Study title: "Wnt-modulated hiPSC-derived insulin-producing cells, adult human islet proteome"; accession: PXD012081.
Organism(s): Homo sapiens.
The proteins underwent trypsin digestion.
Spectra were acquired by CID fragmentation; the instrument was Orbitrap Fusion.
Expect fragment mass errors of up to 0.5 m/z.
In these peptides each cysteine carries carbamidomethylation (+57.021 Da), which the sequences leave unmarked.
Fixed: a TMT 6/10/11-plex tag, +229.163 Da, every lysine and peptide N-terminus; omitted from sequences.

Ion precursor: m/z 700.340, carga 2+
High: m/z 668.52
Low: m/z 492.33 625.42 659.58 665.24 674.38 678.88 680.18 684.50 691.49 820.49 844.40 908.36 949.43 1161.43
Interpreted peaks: 908.36 is y7, 492.33 is b2, 820.49 is b5, 949.43 is b6, 674.38 is b4-H2O
Leading candidate: FDLSQEM[Oxidation]ER
Estimated confidence: 0.90
Calculated monoisotopic mass: 1398.6652 Da; Intensity explained: 10%; Cleavages seen: 3 of 8; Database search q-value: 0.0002; Protein match: Ankyrin repeat domain-containing protein 13A (ANKRD13A, Q8IZ07); Residues: 202-210; Organism: Homo sapiens; Residues the ladder does not order: F1-D2, L3-Q5, M7-R9